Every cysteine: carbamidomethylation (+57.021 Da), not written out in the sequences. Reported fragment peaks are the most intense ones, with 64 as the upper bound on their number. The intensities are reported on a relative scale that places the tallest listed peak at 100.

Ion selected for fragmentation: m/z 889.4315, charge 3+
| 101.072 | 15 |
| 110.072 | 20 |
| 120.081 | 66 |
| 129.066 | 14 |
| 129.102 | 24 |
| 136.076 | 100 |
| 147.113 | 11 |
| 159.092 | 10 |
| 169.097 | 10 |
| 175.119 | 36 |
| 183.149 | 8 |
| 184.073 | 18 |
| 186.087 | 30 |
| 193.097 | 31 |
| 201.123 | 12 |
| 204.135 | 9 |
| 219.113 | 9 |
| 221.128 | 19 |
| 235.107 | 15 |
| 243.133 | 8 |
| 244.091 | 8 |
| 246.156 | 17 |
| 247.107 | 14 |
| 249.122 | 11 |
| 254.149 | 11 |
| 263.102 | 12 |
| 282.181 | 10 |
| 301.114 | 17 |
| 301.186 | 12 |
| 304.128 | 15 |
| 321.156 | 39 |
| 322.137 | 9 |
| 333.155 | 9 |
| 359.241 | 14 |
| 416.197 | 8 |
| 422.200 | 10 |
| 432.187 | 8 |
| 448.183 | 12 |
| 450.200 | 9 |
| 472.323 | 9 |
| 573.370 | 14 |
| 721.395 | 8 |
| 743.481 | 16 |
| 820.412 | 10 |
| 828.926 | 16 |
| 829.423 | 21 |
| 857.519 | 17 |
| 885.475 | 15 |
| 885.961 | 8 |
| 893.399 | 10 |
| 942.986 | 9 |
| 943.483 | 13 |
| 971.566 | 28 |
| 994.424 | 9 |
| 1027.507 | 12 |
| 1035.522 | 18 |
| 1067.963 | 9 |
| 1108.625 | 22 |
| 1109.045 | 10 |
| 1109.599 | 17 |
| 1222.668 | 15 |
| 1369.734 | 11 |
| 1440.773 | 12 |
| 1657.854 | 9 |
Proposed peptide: GAGYTFGQDISEAFNHNNGLTLIAR (99%)
Chemical formula: C117H176N34O38 | Monoisotopic mass: 2665.2885 Da | Bonds covered: 19 of 24 | Taxon: Neurospora crassa | Observed mass: 2665.273 Da | Residues whose order the peaks leave open: G1-A2, Y4-T5, G7-Q8, S11-E12, G19-L20
Peak identities:
101.072  a2
110.072  Imm-H
120.081  Imm-F
129.066  b2
136.076  Imm-Y
175.119  y1
186.087  b3
201.123  internal IS
219.113  internal AF
221.128  internal TF-CO
244.091  internal QD
246.156  y2
249.122  internal TF
301.114  internal GQD
333.155  internal FGQ
359.241  y3
432.187  b5-H2O
448.183  internal FGQD
450.200  b5
472.323  y4
573.370  y5
743.481  y7
820.412  y15-NH3²⁺
828.926  y15²⁺
829.423  y15²⁺ M+1
857.519  y8
885.475  y16²⁺
942.986  y17²⁺
943.483  y17²⁺ M+1
971.566  y9
1035.522  y19²⁺
1108.625  y10
1109.045  y20²⁺
1222.668  y11
1369.734  y12
1440.773  y13

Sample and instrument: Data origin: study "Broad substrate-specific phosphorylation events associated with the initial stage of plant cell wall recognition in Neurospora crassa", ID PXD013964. The sample originates from Neurospora crassa. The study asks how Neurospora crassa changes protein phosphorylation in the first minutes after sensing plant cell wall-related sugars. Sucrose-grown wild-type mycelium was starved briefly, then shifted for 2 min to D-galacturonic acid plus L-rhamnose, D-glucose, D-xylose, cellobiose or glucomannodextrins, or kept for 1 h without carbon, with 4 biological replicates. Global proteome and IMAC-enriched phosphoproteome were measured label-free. The sample: strain: FGSC 2489; genotype: wild type; medium: Vogel's salts, pre-grown on 2% sucrose; treatment: glucomannodextrins; dose: 2 mM; time: 2 minute. Protein cleavage by trypsin. Instrument of acquisition: Q Exactive.